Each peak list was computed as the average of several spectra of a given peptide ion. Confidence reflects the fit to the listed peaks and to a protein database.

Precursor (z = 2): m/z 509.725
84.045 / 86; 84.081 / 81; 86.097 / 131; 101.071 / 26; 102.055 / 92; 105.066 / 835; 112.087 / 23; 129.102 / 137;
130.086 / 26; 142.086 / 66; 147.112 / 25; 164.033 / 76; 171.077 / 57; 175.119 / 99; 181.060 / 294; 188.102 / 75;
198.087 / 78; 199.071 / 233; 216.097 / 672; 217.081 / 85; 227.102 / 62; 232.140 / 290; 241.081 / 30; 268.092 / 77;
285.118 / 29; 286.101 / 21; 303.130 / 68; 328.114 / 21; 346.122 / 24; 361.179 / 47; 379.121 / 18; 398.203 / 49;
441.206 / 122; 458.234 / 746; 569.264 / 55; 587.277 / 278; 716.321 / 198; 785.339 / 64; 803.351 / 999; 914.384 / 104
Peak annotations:
mz,ion
84.045,imm E-H2O
101.071,imm Q
102.055,imm E
112.087,imm R-NH3
175.119,y1
188.102,a2
198.087,b2-H2O
199.071,b2-NH3
216.097,b2
217.081,internal-SE
227.102,internal-EP
232.140,y2
285.118,b3-H2O
286.101,b3-NH3
303.130,b3
328.114,internal-SEE-H2O
346.122,internal-SEE
361.179,y3
441.206,y4-NH3
458.234,y4
569.264,y5-H2O
587.277,y5
716.321,y6
785.339,y7-H2O
803.351,y7
914.384,y8-NH3
Proposed peptide: SQSEEPEGR
Confidence in the match: confident, 99%
Other contenders: none
Modifications: none | Molecular formula: C39H63N13O19 | Monoisotopic mass: 1017.4363 Da | Intensity explained: 71% | Bonds covered: 7 of 8 | Residues the ladder does not order: S1-Q2

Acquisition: The sample analysed here came from Mus musculus. Precursor fragmentation: HCD.